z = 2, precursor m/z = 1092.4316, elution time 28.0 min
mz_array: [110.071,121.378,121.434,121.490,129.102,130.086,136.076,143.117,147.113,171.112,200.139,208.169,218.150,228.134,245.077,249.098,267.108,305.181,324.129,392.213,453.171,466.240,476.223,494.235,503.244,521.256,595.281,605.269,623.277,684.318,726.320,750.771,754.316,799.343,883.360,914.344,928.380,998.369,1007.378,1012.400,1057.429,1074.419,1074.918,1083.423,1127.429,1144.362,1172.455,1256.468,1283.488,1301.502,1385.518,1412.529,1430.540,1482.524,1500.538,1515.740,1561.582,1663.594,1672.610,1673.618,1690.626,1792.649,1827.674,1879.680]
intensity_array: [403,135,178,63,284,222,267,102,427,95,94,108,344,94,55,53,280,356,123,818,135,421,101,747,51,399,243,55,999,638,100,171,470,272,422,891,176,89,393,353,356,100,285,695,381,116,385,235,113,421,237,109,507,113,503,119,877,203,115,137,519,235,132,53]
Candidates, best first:
1) GLGEHEMEEDEEDYESSAK 0.99
Modified residues: none; Formula: C88H130N22O41S; Theoretical neutral mass: 2182.8485 Da; Share of listed intensity explained: 94%; Cleavages seen: 17 of 18; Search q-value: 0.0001
Annotated peaks:
ion	m/z
Imm-H	110.07
y1-H2O	129.10
y1-NH3	130.09
Imm-Y	136.08
a2	143.12
y1	147.11
b2	171.11
a3	200.14
y2	218.15
b3	228.13
ED internal	245.08
EH-H2O internal	249.10
EH internal	267.11
y3	305.18
GEH internal	324.13
y4	392.21
GEHE internal	453.17
a5	466.24
b5-H2O	476.22
b5	494.24
y5-H2O	503.24
y5	521.26
a6	595.28
b6-H2O	605.27
b6	623.28
y6	684.32
a7	726.32
b13++	750.77
b7	754.32
y7	799.34
b8	883.36
y15++	914.34
y8	928.38
y17-H2O++	998.37
y17++	1007.38
b9	1012.40
y9	1057.43
precursor-H2O++	1083.42
b10	1127.43
y10	1172.46
b11	1256.47
y11-H2O	1283.49
y11	1301.50
b12	1385.52
y12-H2O	1412.53
y12	1430.54
b13-H2O	1482.52
b13	1500.54
y13	1561.58
b14	1663.59
y14-H2O	1672.61
y14-H2O iso1	1673.62
y14	1690.63
b15	1792.65
y15	1827.67
b16	1879.68

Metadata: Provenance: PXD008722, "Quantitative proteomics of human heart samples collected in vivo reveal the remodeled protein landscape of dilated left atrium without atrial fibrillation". In terms of species, the sample is from Homo sapiens. Recorded for this sample: material: right atrium biopsy; clinical group: mitral valve regurgitation; fraction: 5. The proteins underwent trypsin digestion. Run on Q Exactive, fragmented with HCD.